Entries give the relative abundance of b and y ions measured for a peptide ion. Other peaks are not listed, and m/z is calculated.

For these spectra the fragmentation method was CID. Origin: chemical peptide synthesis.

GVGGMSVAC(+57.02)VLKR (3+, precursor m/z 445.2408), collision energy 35
152.111	1	y2++
157.097	4	b2+
175.119	1	y1+
208.653	1	y3++
214.119	1	b3+
258.187	1	y4++
271.140	1	b4+
303.214	1	y2+
338.202	1	y5++
373.721	1	y6++
402.181	1	b5+
416.298	1	y3+
423.255	1	y7++
466.771	3	y8++
489.213	1	b6+
515.366	1	y4+
532.291	1	y9++
560.802	2	y10++
580.302	1	b12++
588.281	1	b7+
589.313	100	y11++
638.847	1	y12++
659.318	1	b8+
675.397	1	y5+
746.434	1	y6+
819.349	1	b9+
845.503	1	y7+
918.417	1	b10+

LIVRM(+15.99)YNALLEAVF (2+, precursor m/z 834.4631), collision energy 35
265.155	1	y2+
326.244	1	b3+
336.192	1	y3+
453.747	1	b7++
465.234	1	y4+
482.345	1	b4+
489.266	1	b8++
545.807	3	b9++
578.318	1	y5+
602.350	6	b10++
629.380	1	b5+
666.871	25	b11++
671.845	1	y11++
691.403	1	y6+
702.389	100	b12++
721.379	1	y12++
751.924	62	b13++
762.440	1	y7+
777.921	1	y13++
792.444	1	b6+
876.483	1	y8+
906.487	1	b7+
977.524	3	b8+
1039.546	1	y9+
1090.608	6	b9+
1186.581	1	y10+
1203.692	5	b10+
1332.734	3	b11+
1342.682	1	y11+
1403.771	2	b12+
1441.751	1	y12+
1502.840	1	b13+

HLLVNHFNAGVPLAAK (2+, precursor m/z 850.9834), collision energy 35
251.150	5	b2+
289.187	5	y3+
364.234	5	b3+
402.271	2	y4+
463.303	8	b4+
488.262	1	b8++
494.285	1	y10++
499.324	63	y5+
523.780	1	b9++
552.291	6	b10++
562.814	1	y11++
577.346	11	b5+
598.392	3	y6+
601.825	16	b11++
619.836	6	y12++
650.352	6	b12++
655.414	9	y7+
669.370	2	y13++
714.405	11	b6+
726.451	53	y8+
777.931	32	b15++
782.454	11	y15++
840.494	10	y9+
861.473	6	b7+
975.516	6	b8+
987.562	23	y10+
1046.553	8	b9+
1103.574	5	b10+
1124.621	20	y11+
1202.643	100	b11+
1238.664	34	y12+
1299.696	1	b12+
1337.732	19	y13+
1412.780	7	b13+
1450.817	16	y14+
1483.817	4	b14+
1554.854	2	b15+
1563.901	1	y15+

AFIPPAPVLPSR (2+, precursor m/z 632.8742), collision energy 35
219.113	2	b2+
262.151	1	y2+
332.197	2	b3+
334.708	1	y6++
359.204	1	y3+
370.227	1	y7++
418.753	1	y8++
429.250	1	b4+
467.279	100	y9++
472.288	1	y4+
523.821	8	y10++
526.302	1	b5+
571.356	1	y5+
597.340	2	b6+
597.356	2	y11++
668.409	2	y6+
694.392	1	b7+
739.446	1	y7+
793.461	1	b8+
836.499	2	y8+
906.545	1	b9+
933.552	12	y9+
1003.598	1	b10+
1046.636	1	y10+
1090.630	1	b11+

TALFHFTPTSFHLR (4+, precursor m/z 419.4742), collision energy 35
142.425	1	y3+++
173.092	6	b2+
175.119	1	y1+
213.135	1	y3++
254.142	1	y6+++
285.655	1	b5++
286.176	2	b3+
286.492	2	y7+++
286.669	2	y4++
288.203	1	y2+
320.175	1	y8+++
330.185	1	y5++
359.190	1	b6++
369.198	1	y9+++
409.713	2	b7++
425.262	1	y3+
433.245	1	b4+
458.240	1	b8++
463.231	1	b12+++
463.907	13	y11+++
479.759	2	y8++
500.926	1	b13+++
501.602	100	y12+++
508.764	1	b9++
525.281	21	y13+++
552.280	1	b10++
553.293	2	y9++
570.303	1	b5+
572.330	1	y4+
621.823	2	y10++
659.362	1	y5+
694.343	1	b12++
695.357	1	y11++
717.372	1	b6+
750.885	1	b13++
760.410	1	y6+
787.417	1	y13++
818.420	1	b7+
857.463	1	y7+
915.472	1	b8+
958.510	1	y8+
1016.520	1	b9+
1103.552	1	b10+
1105.579	1	y9+

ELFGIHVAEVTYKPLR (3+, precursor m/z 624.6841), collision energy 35
175.119	1	y1+
193.132	1	y3++
243.134	5	b2+
257.179	1	y4++
288.203	1	y2+
338.711	6	y5++
349.187	1	b6++
385.256	23	y3+
398.721	1	b7++
434.240	1	b8++
447.224	2	b4+
498.761	1	b9++
503.290	4	y8++
513.351	13	y4+
538.809	17	y9++
548.295	1	b10++
560.308	4	b5+
588.343	16	y10++
598.819	2	b11++
656.872	74	y11++
676.414	17	y5+
680.351	5	b12++
697.367	2	b6+
713.414	9	y12++
741.925	70	y13++
744.398	1	b13++
777.462	13	y6+
796.435	2	b7+
815.459	100	y14++
849.467	4	b15++
867.472	1	b8+
872.001	1	y15++
876.530	3	y7+
996.515	5	b9+
1005.573	2	y8+
1076.610	7	y9+
1095.583	1	b10+
1175.678	1	y10+
1196.631	1	b11+
1312.737	1	y11+
1359.694	1	b12+

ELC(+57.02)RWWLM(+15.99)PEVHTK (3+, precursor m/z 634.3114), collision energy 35
242.648	1	y4++
243.134	2	b2+
248.160	2	y2+
280.136	1	b4++
307.169	1	y5++
355.695	17	y6++
373.176	4	b5++
385.219	6	y3+
403.165	1	b3+
429.213	17	y7++
466.216	4	b6++
484.288	5	y4+
485.755	9	y8++
522.758	10	b7++
559.266	5	b4+
578.795	5	y9++
596.276	25	b8++
613.330	20	y5+
644.802	1	b9++
671.834	3	y10++
710.383	100	y6+
745.345	2	b5+
749.885	8	y11++
758.857	1	b11++
827.387	2	b12++
829.900	23	y12++
857.419	29	y7+
877.911	1	b13++
886.442	2	y13++
931.424	5	b6+
970.503	9	y8+
1044.508	5	b7+
1156.582	1	y9+
1191.544	3	b8+
1342.661	1	y10+
1498.762	1	y11+

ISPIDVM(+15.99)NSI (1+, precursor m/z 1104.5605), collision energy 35
333.177	1	y3+
411.260	1	b4+
480.212	10	y4+
526.287	1	b5+
579.281	5	y5+
625.356	8	b6+
694.308	5	y6+
772.391	9	b7+
807.392	1	y7+
886.434	13	b8+
904.444	100	y8+
973.466	13	b9+
991.477	3	y9+

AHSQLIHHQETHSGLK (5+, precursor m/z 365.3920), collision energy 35
105.055	1	b2++
147.113	2	y1+
148.571	1	b3++
159.113	1	y3++
181.108	1	y5+++
202.629	5	y4++
209.103	9	b2+
212.601	1	b4++
214.790	1	y6+++
260.197	2	y2+
263.145	1	b7+++
269.143	1	b5++
271.158	1	y5++
296.135	1	b3+
300.491	7	y8+++
308.831	5	b8+++
317.218	4	y3+
321.682	7	y6++
325.685	3	b6++
346.177	5	y9+++
351.518	25	b9+++
386.203	30	y7++
391.863	100	y10+++
394.214	1	b7++
394.532	1	b10+++
424.194	40	b4+
428.214	1	b11+++
450.233	4	y8++
462.744	10	b8++
467.253	20	y12+++
473.901	5	b12+++
502.911	1	b13+++
509.939	2	y13+++
518.762	9	y9++
537.278	17	b5+
541.309	1	y5+
559.613	1	b15+++
584.636	1	y15+++
587.292	2	y10++
591.294	1	b10++
642.357	1	y6+
643.834	1	y11++
650.362	1	b6+
700.376	1	y12++
753.863	1	b13++
771.400	1	y7+
782.374	1	b14++
787.421	1	b7+
899.458	1	y8+

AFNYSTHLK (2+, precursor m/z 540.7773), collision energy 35
219.113	15	b2+
249.655	5	y4++
260.197	7	y2+
293.171	1	y5++
333.156	15	b3+
374.703	1	y6++
397.256	7	y3+
411.182	1	b7++
431.725	48	y7++
496.219	9	b4+
498.303	14	y4+
505.259	31	y8++
583.251	3	b5+
585.336	54	y5+
684.299	2	b6+
748.399	51	y6+
821.358	10	b7+
862.442	100	y7+
934.442	17	b8+
1009.510	1	y8+

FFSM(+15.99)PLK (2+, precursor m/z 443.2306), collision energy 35
147.113	2	y1+
252.646	1	y4++
260.197	1	y2+
295.144	26	b2+
296.162	5	y5++
357.250	6	y3+
369.696	2	y6++
382.176	2	b3+
504.285	3	y4+
529.212	2	b4+
591.317	100	y5+
626.264	1	b5+
738.385	11	y6+
739.348	8	b6+

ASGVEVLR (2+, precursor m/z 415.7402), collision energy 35
159.076	18	b2+
175.119	7	y1+
216.098	4	b3+
258.661	1	y4++
288.203	16	y2+
308.195	1	y5++
315.166	39	b4+
336.706	10	y6++
380.222	22	y7++
387.271	18	y3+
444.209	8	b5+
516.314	100	y4+
543.277	6	b6+
615.382	11	y5+
656.361	6	b7+
672.404	83	y6+
759.436	4	y7+

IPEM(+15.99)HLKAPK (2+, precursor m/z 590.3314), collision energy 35
211.144	2	b2+
244.166	25	y2+
315.203	23	y3+
340.187	3	b3+
347.224	2	y6++
369.186	2	b6++
420.742	4	y7++
433.234	3	b7++
443.298	7	y4+
468.752	10	b8++
485.263	16	y8++
487.222	5	b4+
517.279	14	b9++
533.789	100	y9++
556.382	9	y5+
624.281	6	b5+
693.441	7	y6+
737.365	13	b6+
840.476	8	y7+
865.460	17	b7+
936.497	25	b8+
969.519	6	y8+
1033.550	10	b9+
1066.571	3	y9+